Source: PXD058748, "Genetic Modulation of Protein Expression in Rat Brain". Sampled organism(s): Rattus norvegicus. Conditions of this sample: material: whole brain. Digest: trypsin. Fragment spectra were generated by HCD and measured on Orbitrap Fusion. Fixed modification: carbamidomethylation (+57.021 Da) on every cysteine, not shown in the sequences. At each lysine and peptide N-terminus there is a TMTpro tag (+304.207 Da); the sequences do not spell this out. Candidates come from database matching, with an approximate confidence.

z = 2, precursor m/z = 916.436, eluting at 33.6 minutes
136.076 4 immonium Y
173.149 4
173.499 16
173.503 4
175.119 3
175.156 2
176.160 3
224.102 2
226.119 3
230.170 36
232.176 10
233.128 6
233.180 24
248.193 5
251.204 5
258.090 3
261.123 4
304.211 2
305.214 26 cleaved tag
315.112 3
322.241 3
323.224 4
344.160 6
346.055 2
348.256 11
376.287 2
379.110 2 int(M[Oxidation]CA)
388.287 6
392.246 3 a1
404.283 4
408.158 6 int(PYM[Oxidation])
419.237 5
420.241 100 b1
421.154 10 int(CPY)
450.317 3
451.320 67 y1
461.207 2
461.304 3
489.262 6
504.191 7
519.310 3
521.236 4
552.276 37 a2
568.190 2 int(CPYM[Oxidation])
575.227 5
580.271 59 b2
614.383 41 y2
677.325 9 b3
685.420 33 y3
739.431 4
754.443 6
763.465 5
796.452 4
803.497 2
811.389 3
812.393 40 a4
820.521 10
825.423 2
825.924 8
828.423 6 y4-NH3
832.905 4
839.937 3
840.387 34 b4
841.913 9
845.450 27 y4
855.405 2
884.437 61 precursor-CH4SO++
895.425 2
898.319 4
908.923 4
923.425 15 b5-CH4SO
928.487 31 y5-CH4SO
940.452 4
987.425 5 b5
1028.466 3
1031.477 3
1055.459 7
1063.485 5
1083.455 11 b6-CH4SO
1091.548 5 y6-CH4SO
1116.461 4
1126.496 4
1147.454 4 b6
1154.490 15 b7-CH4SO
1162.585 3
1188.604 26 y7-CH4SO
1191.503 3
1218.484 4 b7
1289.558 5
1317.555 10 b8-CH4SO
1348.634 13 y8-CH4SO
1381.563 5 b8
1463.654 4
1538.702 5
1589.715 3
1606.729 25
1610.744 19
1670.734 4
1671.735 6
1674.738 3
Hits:
1) DCPYM[Oxidation]CAYK 99%
Calculated mass: 1830.8600 Da
Bonds covered: 8 of 8
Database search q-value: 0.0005
From protein: Phosphatidylinositol transfer protein alpha isoform (Pitpna, P16446)
Residues: 187-195
Taxon: Rattus norvegicus
Observed mass: 1830.857 Da